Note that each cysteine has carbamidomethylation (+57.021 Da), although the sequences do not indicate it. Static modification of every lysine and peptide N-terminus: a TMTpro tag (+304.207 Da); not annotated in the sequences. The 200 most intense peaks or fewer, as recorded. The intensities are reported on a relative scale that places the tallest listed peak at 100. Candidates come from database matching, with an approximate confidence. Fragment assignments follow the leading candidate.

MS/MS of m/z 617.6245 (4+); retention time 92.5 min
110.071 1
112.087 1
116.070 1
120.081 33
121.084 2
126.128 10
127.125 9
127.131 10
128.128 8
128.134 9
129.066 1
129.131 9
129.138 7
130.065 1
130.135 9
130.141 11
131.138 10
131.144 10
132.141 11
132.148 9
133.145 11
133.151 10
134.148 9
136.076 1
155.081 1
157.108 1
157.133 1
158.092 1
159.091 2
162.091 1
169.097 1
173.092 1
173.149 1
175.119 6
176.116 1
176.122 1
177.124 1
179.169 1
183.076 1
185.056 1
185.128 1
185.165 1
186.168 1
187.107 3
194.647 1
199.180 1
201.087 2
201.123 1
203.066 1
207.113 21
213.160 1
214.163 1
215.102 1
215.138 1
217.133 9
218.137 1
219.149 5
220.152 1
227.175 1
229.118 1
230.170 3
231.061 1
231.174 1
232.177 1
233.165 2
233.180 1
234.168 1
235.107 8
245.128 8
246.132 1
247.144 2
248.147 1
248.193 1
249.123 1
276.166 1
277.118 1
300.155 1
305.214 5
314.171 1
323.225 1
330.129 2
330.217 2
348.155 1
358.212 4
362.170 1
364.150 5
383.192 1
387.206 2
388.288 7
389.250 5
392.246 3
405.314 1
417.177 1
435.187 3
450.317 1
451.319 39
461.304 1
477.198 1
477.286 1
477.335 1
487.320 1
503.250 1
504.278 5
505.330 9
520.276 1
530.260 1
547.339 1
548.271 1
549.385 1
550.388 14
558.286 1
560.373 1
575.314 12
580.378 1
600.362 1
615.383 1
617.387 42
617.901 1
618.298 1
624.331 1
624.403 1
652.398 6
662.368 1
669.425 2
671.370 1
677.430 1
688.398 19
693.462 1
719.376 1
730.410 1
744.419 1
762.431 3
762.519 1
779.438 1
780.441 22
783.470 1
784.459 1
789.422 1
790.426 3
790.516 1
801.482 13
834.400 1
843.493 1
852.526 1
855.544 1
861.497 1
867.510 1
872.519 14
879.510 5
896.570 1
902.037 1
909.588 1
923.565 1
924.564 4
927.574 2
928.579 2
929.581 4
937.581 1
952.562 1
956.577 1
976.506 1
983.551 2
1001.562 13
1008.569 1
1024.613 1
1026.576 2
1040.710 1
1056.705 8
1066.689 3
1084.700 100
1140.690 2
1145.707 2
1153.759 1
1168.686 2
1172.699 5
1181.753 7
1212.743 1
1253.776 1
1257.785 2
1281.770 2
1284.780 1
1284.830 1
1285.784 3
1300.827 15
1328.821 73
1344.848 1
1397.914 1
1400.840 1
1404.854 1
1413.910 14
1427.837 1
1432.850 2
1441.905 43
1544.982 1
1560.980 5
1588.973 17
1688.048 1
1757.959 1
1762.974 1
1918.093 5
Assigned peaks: 451.319: y1 | 550.388: y2 | 780.441: y4 | 879.510: y5 | 1026.576: y6 | 392.246: b1 | 505.330: b2 | 652.398: b3 | 1084.700: b4 | 1181.753: b5 | 1328.821: b6 | 1441.905: b7 | 1588.973: b8 | 1688.048: b9 | 902.037: b10^2+ | 1918.093: b11 | 762.431: y4-18 | 861.497: y5-18 | 1008.569: y6-18 | 487.320: b2-18 | 1066.689: b4-18 | 477.335: a2 | 624.403: a3 | 1056.705: a4 | 1153.759: a5 | 1300.827: a6 | 1413.910: a7 | 1560.980: a8 | 187.107: int VD-28 | 203.066: int DD-28 | 215.102: int VD | 217.133: int PF-28 | 219.149: int FV-28 | 231.061: int DD | 245.128: int PF | 247.144: int FV | 330.129: int VDD | 358.212: int PFI | 362.170: int FVD | 477.198: int FVDD | 580.378: int FK | 677.430: int FKP | 693.462: int IFK | 719.376: int PFIFVD | 790.516: int IFKP | 120.081: immonium F | 305.214: tag ion | 126.128: reporter ion | 127.125: reporter ion | 127.131: reporter ion | 128.128: reporter ion | 128.134: reporter ion | 129.131: reporter ion | 129.138: reporter ion | 130.135: reporter ion | 130.141: reporter ion | 131.138: reporter ion | 131.144: reporter ion | 132.141: reporter ion | 132.148: reporter ion | 133.145: reporter ion | 133.151: reporter ion | 134.148: reporter ion | 121.084: immonium F iso1 | 218.137: int PF-28 iso1 | 220.152: int FV-28 iso1 | 246.132: int PF iso1 | 248.147: int FV iso1
Putative peptide: SIFKPFIFVDDVK (firm)
PTMs: only the fixed ones
Elemental formula: C101[13C]21H190N18[15N]6O28
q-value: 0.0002
Protein: Secernin-1 (Scrn1, Q6AY84)
Protein positions: 303-315
Residues the ladder does not order: none

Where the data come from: Species: Rattus norvegicus. Conditions of this sample: material: hippocampus; time: young adult (8 weeks old at start); tmt mix: ethanol gavage and water gavage rats; fraction: 24. Proteins were proteolysed with trypsin. Mass spectrometer: Q Exactive HF.